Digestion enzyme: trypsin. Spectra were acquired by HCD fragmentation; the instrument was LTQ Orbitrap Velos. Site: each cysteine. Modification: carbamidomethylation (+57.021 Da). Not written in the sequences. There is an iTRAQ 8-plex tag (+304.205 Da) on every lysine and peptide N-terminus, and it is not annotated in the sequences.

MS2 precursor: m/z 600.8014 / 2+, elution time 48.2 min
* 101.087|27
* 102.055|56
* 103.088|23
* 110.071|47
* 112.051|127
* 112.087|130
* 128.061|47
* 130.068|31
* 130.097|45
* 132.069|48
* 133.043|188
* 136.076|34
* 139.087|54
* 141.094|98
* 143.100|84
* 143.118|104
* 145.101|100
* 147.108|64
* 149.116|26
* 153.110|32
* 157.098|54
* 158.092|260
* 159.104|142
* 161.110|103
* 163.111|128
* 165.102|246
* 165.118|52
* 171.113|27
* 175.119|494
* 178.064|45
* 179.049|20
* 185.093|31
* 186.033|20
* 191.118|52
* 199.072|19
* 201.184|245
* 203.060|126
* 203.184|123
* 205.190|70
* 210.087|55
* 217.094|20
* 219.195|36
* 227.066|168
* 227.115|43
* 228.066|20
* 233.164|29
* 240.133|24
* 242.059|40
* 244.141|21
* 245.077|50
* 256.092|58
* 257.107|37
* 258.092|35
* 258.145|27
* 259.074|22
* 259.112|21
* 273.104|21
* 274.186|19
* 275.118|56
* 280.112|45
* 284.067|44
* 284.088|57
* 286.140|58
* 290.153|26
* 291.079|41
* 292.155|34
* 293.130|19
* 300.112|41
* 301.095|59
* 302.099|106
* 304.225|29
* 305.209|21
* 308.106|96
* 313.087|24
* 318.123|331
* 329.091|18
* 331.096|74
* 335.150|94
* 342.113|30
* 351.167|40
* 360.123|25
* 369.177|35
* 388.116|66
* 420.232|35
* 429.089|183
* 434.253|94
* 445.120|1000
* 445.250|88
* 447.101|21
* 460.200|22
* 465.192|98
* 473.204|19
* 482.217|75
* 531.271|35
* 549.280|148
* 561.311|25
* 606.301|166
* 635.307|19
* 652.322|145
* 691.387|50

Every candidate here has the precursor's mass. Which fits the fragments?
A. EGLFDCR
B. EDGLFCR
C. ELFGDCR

B
b and y ions that find a matching peak: 3 for A, 7 for B and 3 for C.

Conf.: near certain, 99%
Peaks accounted for:
mz,ion
102.055,immonium E
112.087,immonium R-NH3
133.043,immonium C(cam)
158.092,y1-NH3
175.119,y1
286.140,int. DGL
305.209,tag ion
318.123,y2-NH3
335.150,y2
434.253,b1
465.192,y3-NH3
482.217,y3
531.271,b2-H2O
549.280,b2
606.301,b3
652.322,y5